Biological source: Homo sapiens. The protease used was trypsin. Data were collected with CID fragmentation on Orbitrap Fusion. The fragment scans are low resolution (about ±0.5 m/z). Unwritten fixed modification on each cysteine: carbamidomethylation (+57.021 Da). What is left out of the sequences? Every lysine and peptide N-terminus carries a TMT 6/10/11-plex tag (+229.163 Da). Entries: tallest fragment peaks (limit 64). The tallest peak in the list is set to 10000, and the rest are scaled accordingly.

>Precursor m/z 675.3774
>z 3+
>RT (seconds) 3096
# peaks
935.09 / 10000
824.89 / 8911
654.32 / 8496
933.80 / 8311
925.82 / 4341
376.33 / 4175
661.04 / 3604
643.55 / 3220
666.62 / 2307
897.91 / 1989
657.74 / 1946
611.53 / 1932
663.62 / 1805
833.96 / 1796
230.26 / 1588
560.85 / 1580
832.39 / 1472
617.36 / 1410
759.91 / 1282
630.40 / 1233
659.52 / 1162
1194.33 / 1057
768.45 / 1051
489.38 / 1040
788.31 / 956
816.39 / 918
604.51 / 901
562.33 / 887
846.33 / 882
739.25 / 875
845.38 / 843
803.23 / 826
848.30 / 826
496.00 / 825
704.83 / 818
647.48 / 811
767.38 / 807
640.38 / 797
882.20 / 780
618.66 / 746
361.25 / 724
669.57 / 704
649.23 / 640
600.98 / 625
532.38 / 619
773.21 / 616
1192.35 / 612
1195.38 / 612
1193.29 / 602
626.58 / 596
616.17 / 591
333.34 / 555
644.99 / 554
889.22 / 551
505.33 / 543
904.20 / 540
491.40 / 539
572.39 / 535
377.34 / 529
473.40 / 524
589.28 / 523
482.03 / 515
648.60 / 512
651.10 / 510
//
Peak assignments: 333.34 [a1]; 361.25 [b1]; 376.33 [y1]; 377.34 [y1 13C]; 473.40 [y2-H2O]; 489.38 [b2]; 491.40 [y2]; 560.85 [y6++]; 611.53 [y7++]; 617.36 [b3]; 669.57 [prec-H2O+++]; 704.83 [y8++]; 767.38 [b9++]; 768.45 [y9++]; 803.23 [b4]; 824.89 [b10++]; 832.39 [y10++]
Candidate: MQQWTGTNKDK
Conf.: 99%
Competing matches: none
Molecular formula: C80[13C]12H149N20[15N]3O25S
Calculated mass: 2023.1129 Da
Mass error: -1.3 ppm
Protein's organism: Homo sapiens
Stretches of unproven order: G6-K9